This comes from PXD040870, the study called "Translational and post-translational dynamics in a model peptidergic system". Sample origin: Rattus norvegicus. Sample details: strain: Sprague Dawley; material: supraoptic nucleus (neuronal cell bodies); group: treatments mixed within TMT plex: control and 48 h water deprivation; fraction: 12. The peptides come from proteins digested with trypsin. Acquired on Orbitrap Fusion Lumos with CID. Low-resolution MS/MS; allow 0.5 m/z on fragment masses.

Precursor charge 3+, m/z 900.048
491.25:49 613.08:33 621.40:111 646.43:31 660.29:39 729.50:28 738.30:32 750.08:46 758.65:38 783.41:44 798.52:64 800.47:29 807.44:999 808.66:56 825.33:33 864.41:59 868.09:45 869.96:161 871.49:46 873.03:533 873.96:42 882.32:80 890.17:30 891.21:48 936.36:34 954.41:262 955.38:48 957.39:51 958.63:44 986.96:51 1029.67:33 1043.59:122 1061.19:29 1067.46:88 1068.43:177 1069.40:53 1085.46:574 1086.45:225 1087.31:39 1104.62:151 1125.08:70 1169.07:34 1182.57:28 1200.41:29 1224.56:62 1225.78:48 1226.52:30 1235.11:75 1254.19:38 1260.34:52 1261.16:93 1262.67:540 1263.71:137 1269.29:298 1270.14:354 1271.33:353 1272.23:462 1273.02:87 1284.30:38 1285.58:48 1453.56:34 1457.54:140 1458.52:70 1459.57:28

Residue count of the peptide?
It has 20 residues.

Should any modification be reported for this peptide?
Yes, the peptide carries a TMTpro tag on the N-terminus, carbamidomethylation on C4, carbamidomethylation on C10 and carbamidomethylation on C18.

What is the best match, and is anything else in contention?
1. [TMTpro]-GESC[Carbamidomethyl]SEMRPC[Carbamidomethyl]DQSSGLYC[Carbamidomethyl]DR, probability 0.99

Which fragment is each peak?
783.41 (y6) | 957.39 (y8 +SS) | 1200.41 (y10 +DQ) | 1457.54 (y12 +PC[Carbamidomethyl]) | 729.50 (y12 2+) | 873.03 (y14 2+ +MR) | 1104.62 (y18 2+) | 1169.07 (y19 2+ +E) | 491.25 (b2 +[TMTpro]-GE) | 738.30 (b4 +SC[Carbamidomethyl]) | 825.33 (b5 +S) | 954.41 (b6 +E) | 621.40 (b8 2+ +MR) | 871.49 (b12 2+) | 986.96 (b15 2+ +SSG) | 1043.59 (b16 2+ +L) | 1125.08 (b17 2+ +Y) | 1262.67 (b19 2+ +C[Carbamidomethyl]D) | 936.36 (b6-H2O) | 1224.56 (b8-NH3) | 807.44 (y13 2+ or b11 2+) | 1067.46 (b7-H2O or y9-H2O) | 1068.43 (y9-NH3 or b7-NH3) | 1085.46 (y9 or b7) | 955.38 (b6 iso1) | 1458.52 (y12 iso1)

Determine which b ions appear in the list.
b2, b4, b5, b6, b8, b12, b15, b16, b17 and b19.